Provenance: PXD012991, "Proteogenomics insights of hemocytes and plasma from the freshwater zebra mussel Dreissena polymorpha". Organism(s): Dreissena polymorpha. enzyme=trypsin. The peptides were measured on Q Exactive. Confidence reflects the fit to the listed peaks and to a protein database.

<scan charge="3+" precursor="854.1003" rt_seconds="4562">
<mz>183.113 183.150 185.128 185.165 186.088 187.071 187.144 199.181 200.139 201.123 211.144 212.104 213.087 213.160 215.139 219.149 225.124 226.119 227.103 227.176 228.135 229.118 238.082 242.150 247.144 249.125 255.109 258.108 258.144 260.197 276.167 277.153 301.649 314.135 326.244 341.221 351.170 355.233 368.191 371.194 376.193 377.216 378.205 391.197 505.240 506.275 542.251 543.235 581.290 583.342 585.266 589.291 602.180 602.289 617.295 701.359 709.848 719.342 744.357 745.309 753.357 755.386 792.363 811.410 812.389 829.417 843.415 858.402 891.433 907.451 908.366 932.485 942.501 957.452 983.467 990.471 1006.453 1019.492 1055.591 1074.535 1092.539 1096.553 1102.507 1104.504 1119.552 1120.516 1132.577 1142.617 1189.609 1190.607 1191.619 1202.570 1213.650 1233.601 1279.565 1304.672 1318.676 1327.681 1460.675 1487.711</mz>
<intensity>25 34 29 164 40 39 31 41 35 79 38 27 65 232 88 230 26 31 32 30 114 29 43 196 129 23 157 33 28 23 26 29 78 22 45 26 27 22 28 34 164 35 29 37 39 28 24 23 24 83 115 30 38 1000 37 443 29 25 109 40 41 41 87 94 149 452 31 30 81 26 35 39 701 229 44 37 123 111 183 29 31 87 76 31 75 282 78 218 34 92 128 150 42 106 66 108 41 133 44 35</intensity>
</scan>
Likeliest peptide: VILQEGDSDYINASIIQVPESNR [0.99]
Molecular formula: C110H178N30O40 | Monoisotopic mass: 2559.2817 Da | Precursor error: -1.0 ppm | Bonds covered: 16 of 22 | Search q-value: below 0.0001 | Protein's organism: Dreissena polymorpha | Order not fixed by the main ion series: V1-I2, Q4-E5, G6-D7, S8-D9, S21-R23
Peak assignments:
376.193,y3
505.240,y4
602.289,y5
301.649,y5 2+
701.359,y6
829.417,y7
942.501,y8
1055.591,y9
1142.617,y10
1213.650,y11
213.160,b2
326.244,b3
583.342,b5
755.386,b7
957.452,b9
1120.516,b10
1233.601,b11
585.266,y5-NH3
811.410,y7-H2O
812.389,y7-NH3
1102.507,b10-H2O
1487.711,b14-H2O
185.165,a2
183.113,SI-H2O internal
186.088,NA internal
187.071,EG internal
199.181,IL-CO internal
200.139,IN-CO internal
201.123,SI internal
227.103,PE internal
227.176,IL internal
228.135,IN internal
242.150,LQ internal
258.108,QE internal
277.153,YI internal
314.135,PES internal
341.221,IQV internal
355.233,ILQ internal
371.194,LQE internal
391.197,YIN internal